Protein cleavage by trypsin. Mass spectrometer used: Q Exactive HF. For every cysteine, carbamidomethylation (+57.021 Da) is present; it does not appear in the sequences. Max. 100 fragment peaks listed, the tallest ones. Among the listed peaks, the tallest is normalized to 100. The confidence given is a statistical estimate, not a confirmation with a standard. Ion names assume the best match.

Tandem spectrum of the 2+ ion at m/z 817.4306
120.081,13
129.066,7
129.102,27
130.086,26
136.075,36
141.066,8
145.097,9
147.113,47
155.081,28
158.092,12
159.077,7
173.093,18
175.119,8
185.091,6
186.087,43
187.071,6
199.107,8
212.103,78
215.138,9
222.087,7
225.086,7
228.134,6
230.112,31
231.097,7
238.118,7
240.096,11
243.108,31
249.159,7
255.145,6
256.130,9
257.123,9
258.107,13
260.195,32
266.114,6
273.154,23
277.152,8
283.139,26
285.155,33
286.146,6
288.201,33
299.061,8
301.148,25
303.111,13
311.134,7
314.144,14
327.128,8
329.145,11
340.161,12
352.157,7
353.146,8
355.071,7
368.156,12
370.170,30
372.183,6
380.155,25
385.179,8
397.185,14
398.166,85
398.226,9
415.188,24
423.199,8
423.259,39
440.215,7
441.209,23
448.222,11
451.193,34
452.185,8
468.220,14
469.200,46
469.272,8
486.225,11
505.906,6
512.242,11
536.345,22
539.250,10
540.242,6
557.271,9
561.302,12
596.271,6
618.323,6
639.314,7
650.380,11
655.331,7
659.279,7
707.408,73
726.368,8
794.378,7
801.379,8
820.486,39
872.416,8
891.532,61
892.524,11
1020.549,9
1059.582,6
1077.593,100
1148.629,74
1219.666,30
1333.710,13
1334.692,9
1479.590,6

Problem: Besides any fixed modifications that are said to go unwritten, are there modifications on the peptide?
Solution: No reportable modification.

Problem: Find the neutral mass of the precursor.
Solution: The value is 1632.847 Da, the product of (m/z − 1.00728) and 2.

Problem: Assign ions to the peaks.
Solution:
- 129.07: int. GA
- 129.10: y1-H2O
- 130.09: y1-NH3
- 136.08: imm(Y)
- 141.07: int. TG-H2O
- 145.10: a2
- 147.11: y1
- 155.08: b2-H2O
- 158.09: int. AN-CO
- 159.08: int. TG
- 173.09: b2
- 186.09: int. AN
- 187.07: int. GE
- 212.10: b3-H2O
- 228.13: int. NL
- 230.11: b3
- 240.10: int. AGE-H2O
- 243.11: int. GAN
- 249.16: int. LY-CO
- 257.12: int. ANA
- 258.11: int. AGE
- 260.20: y2
- 273.15: a4
- 277.15: int. LY
- 283.14: b4-H2O
- 285.16: int. LGN
- 301.15: b4
- 314.14: int. GANA
- 329.15: int. AAGE
- 397.19: b5-H2O
- 398.17: b5-NH3
- 415.19: b5
- 423.26: y3
- 448.22: int. GNLY
- 468.22: b6-H2O
- 469.20: b6-NH3
- 486.23: b6
- 536.35: y4
- 539.25: b7-H2O
- 540.24: b7-NH3
- 557.27: b7
- 596.27: b8-H2O
- 650.38: y5
- 707.41: y6
- 820.49: y7
- 891.53: y8
- 1059.58: y10-H2O
- 1077.59: y10
- 1148.63: y11
- 1219.67: y12
- 1333.71: y13

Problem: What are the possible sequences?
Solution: ATGANAAGEALGNLYIK
Match probability: 99%
Other candidates: none close

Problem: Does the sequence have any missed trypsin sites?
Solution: Zero missed sites.

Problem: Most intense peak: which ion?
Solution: m/z 1077.593 = y10; the last 10 residues (GEALGNLYIK), charge 1+.